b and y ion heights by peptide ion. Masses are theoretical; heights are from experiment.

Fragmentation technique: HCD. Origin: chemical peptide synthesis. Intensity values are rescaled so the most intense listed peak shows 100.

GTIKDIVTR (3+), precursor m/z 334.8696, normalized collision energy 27
159.076 11 b2+
175.119 36 y1+
188.121 3 y3++
276.167 100 y2+
366.224 15 y6++
375.235 55 y3+
400.255 3 b4+
422.766 4 y7++
488.319 11 y4+
515.282 30 b5+
603.346 45 y5+
628.366 23 b6+
731.441 8 y6+

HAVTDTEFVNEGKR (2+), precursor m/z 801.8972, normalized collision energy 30
175.119 12 y1+
209.103 100 b2+
308.172 34 b3+
360.235 9 y3+
409.219 7 b4+
524.246 15 b5+
603.321 9 y5+
702.389 4 y6+
733.368 11 y13++
754.337 3 b7+
849.458 12 y7+
901.405 3 b8+
978.500 12 y8+
1000.473 3 b9+
1079.548 28 y9+
1194.575 20 y10+
1295.623 53 y11+
1394.691 59 y12+
1465.728 15 y13+

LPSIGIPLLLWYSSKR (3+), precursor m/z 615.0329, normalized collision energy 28
175.119 7 y1+
211.144 36 b2+
298.176 18 b3+
411.260 9 b4+
413.714 20 y6++
468.282 8 b5+
470.256 19 y7++
477.278 21 y4+
581.366 12 b6+
631.866 74 y10++
640.341 45 y5+
688.408 11 y11++
716.919 79 y12++
773.461 33 y13++
791.503 24 b8+
816.977 100 y14++
826.421 46 y6+
865.504 38 y15++
904.587 29 b9+
939.505 18 y7+
1017.671 19 b10+
1262.726 24 y10+

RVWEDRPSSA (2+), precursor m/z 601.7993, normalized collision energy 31
177.087 24 y2+
361.172 28 y4+
421.717 94 b6++
517.273 100 y5+
571.299 65 b4+
632.300 47 y6+
686.326 77 b5+
947.422 53 y8+
1046.490 33 y9+

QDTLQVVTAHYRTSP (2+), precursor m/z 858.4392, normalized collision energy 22
345.140 8 b3+
458.225 13 b4+
460.251 12 y4+
586.283 11 b5+
623.315 18 y5+
685.352 15 b6+
686.373 11 y12++
736.896 26 y13++
760.374 31 y6+
784.420 18 b7+
800.908 100 b14++
831.411 20 y7+
932.458 39 y8+
1031.527 36 y9+
1130.595 22 y10+
1258.654 17 y11+

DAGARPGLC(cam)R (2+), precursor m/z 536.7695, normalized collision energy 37
175.119 16 y1+
187.071 9 b2+
244.093 13 b3+
301.658 6 y5++
315.130 3 b4+
335.150 2 y2+
369.698 1 b8++
379.708 1 y6++
415.227 1 y7++
443.737 3 y8++
448.234 1 y3+
471.231 12 b5+
479.256 100 y9++
505.255 3 y4+
602.308 58 y5+
625.305 2 b7+
738.389 7 b8+
898.420 4 b9+

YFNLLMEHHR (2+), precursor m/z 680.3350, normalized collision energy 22
175.119 100 y1+
311.139 6 b2+
312.178 12 y2+
425.182 17 b3+
449.237 12 y3+
525.269 24 y8++
538.266 14 b4+
578.279 18 y4+
598.803 9 y9++
651.350 11 b5+
709.320 36 y5+
822.404 32 y6+
935.488 13 y7+
1049.531 19 y8+
1185.551 81 b9+

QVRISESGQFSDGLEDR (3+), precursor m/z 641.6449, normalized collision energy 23
175.119 3 y1+
228.134 3 b2+
290.146 7 y2+
352.664 1 y6++
357.201 1 b6++
384.235 2 b3+
396.180 6 y7++
400.717 4 b7++
419.188 17 y3+
429.227 10 b8++
469.714 36 y8++
493.257 67 b9++
497.319 3 b4+
532.273 9 y4+
533.744 7 y9++
562.254 4 y10++
566.791 34 b10++
584.352 3 b5+
589.294 41 y5+
605.770 4 y11++
610.307 15 b11++
667.820 8 b12++
670.292 1 y12++
704.321 53 y6+
713.394 14 b6+
752.873 4 b14++
791.353 100 y7+
800.426 12 b7+
817.394 3 b15++
848.400 6 y15++
857.448 20 b8+
938.421 64 y8+
985.506 51 b9+
1066.480 2 y9+
1132.575 5 b10+
1210.533 1 y11+

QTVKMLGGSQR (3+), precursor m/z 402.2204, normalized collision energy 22
152.092 1 y2++
175.119 4 y1+
195.608 3 y3++
224.119 6 y4++
230.114 2 b2+
252.630 7 y5++
294.662 1 b5++
303.178 6 y2+
309.172 6 y6++
351.204 1 b6++
374.692 2 y7++
379.715 1 b7++
390.210 25 y3+
438.740 16 y8++
447.231 23 y4+
457.277 1 b4+
488.274 17 y9++
504.252 100 y5+
515.771 1 b10++
538.798 10 y10++
588.317 1 b5+
617.337 13 y6+
701.401 1 b6+
748.377 5 y7+
876.472 1 y8+